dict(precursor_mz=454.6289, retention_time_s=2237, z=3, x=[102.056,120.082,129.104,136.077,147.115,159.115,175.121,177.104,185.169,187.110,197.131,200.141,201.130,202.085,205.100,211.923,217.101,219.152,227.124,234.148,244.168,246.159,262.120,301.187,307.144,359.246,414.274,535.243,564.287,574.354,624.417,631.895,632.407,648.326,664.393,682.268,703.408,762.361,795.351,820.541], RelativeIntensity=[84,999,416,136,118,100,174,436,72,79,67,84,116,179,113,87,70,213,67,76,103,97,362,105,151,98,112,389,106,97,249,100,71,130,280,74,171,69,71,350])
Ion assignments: 147.115 = y1 | 244.168 = y2 | 301.187 = y3 | 414.274 = y4 | 624.417 = y6 | 820.541 = y8 | 631.895 = y12(2+) | 187.110 = b2 | 129.104 = y1-18 | 159.115 = a2
ID: VSNLKPVPLIGPK (very strong, 99%)
Calculated mass: 1360.8442 Da | Precursor mass error: +15.1 ppm | Backbone bonds with an ion: 8 of 12 | From protein: Saccharopine dehydrogenase-like oxidoreductase (SCCPDH, Q8NBX0) | Position in protein: 216-228 | Organism: Homo sapiens | Order not fixed by the main ion series: N3-K5, P6-V7, P8-L9

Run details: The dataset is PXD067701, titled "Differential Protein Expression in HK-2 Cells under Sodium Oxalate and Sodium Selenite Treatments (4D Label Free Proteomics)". Sample: Homo sapiens. For digestion, trypsin was used. Acquisition details: instrument Q Exactive, fragmentation HCD.